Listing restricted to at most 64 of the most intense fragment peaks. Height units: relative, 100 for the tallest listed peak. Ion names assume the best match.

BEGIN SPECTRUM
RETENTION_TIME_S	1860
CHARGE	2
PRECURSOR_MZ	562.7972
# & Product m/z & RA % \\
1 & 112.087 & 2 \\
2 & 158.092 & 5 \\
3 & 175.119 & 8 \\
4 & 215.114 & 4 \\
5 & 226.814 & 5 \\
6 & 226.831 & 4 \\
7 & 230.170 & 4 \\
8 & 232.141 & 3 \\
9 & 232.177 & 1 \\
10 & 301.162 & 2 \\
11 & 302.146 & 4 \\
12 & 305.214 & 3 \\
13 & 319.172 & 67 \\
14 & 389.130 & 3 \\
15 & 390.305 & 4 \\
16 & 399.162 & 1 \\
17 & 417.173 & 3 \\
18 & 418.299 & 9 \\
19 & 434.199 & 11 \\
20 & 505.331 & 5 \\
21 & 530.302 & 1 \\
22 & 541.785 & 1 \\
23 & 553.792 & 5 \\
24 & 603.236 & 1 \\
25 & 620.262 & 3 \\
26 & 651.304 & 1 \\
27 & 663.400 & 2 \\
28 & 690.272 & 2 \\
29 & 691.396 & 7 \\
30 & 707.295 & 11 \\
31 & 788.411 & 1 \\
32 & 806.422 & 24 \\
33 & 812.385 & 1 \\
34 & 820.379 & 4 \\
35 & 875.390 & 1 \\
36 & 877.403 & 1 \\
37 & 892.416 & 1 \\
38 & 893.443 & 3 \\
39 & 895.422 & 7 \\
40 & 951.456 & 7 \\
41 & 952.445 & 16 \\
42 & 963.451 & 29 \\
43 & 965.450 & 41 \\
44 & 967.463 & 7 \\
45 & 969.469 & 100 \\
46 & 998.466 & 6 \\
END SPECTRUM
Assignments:
  175.119 y1
  232.141 y2
  319.172 y3
  434.199 y4
  620.262 y6
  707.295 y7
  418.299 b1
  505.331 b2
  691.396 b4
  806.422 b5
  158.092 y1-NH3
  215.114 y2-NH3
  301.162 y3-H2O
  302.146 y3-NH3
  417.173 y4-NH3
  603.236 y6-NH3
  690.272 y7-NH3
  788.411 b5-H2O
  390.305 a1
  663.400 a4
  553.792 parent-H2O^2+
  389.130 internal SGED
  112.087 R-NH3 immonium
  305.214 whole tag
Hits:
* [+304.2071]-LSGEDSGR (0.99)
Mass error: +0.4 ppm; Intensity explained: 44%; Bonds covered: 6 of 7; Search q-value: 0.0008; Observed mass: 1123.580 Da; Residues the ladder does not order: G3-E4

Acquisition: The protease here was trypsin. Spectrometer: Orbitrap Fusion Lumos.